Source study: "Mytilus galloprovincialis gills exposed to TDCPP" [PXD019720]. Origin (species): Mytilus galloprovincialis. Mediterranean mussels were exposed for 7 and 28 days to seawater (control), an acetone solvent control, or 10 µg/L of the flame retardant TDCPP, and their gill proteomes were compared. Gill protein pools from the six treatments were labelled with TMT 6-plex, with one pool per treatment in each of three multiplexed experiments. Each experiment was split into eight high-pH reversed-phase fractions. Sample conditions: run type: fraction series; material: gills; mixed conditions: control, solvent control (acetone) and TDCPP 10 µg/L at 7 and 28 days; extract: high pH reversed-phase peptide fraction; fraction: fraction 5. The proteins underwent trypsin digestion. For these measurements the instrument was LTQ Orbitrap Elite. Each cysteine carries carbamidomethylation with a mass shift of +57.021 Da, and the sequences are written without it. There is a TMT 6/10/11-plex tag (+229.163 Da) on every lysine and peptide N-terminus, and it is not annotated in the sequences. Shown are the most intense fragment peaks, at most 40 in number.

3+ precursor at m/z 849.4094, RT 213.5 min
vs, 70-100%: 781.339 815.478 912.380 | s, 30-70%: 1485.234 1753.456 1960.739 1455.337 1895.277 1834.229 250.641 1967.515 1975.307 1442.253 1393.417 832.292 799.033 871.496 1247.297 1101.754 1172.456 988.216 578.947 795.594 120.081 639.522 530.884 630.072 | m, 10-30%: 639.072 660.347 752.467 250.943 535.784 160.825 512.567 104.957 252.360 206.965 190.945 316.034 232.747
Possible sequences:
1) EFCDMMENAFNIPNLDK (strong, 90%)
Calculated monoisotopic mass: 2545.2057 Da
Error: +0.3 ppm
Bond coverage: 4 of 16
Protein: Uncharacterized protein (MGAL_10B048345, A0A8B6EE40)
Protein positions: 508-524
Taxon: Mytilus galloprovincialis
Neutral mass: 2545.206 Da
Peak labels:
m/z 120.081: immonium F
m/z 781.339: b4
m/z 815.478: y5
m/z 912.380: b5
m/z 1172.456: b7